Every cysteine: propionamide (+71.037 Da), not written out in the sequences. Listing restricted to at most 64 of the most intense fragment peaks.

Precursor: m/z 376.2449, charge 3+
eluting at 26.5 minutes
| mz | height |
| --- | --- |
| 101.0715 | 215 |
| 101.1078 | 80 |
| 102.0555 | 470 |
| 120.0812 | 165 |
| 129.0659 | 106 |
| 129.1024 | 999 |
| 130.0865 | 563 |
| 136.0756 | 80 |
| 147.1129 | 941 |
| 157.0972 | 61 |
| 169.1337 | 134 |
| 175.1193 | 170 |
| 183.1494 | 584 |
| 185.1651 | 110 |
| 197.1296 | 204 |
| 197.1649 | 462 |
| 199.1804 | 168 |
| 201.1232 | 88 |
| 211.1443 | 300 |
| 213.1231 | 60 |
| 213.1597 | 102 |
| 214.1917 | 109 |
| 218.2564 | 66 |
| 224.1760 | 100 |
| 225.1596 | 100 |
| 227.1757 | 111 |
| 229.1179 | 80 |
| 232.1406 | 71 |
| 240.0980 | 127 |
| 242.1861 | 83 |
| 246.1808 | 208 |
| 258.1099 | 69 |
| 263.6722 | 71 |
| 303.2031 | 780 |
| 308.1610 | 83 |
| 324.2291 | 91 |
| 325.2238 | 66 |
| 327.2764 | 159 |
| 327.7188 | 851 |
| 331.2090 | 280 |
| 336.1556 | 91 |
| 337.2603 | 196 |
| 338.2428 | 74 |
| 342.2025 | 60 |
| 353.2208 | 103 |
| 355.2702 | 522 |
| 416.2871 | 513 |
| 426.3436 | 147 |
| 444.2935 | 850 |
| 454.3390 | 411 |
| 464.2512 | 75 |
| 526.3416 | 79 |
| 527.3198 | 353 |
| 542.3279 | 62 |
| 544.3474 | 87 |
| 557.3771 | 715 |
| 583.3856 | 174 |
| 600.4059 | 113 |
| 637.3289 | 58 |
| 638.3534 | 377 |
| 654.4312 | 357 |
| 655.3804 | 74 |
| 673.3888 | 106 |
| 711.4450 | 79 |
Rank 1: KIIVEQLGVK
Assignment confidence: 99%
Chemical formula: C52H95N13O14 | Theoretical neutral mass: 1125.7121 Da | Error: +0.6 ppm | Matched intensity: 51% | Bond coverage: 8 of 9 | Residues the ladder does not order: K1-I2
Fragment assignments: 129.1024 y1-H2O | 147.1129 y1 | 303.2031 y3 | 130.0865 y1-NH3 | 355.2702 b3 | 416.2871 y4 | 102.0555 imm E | 454.3390 b4 | 527.3198 y5-NH3 | 101.0715 imm Q | 246.1808 y2 | 337.2603 b3-H2O | 583.3856 b5 | 327.2764 a3 | 426.3436 a4 | 169.1337 b3-H2O++ | 214.1917 a2 | 673.3888 y6 | 225.1596 b2-NH3 | 224.1760 b2-H2O | 544.3474 y5 | 242.1861 b2 | 101.1078 a1 | 711.4450 b6 | 338.2428 b3-NH3 | 655.3804 y6-H2O | 342.2025 internal IVE

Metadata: Proteins were digested with trypsin. Mass spectrometer used: Q Exactive.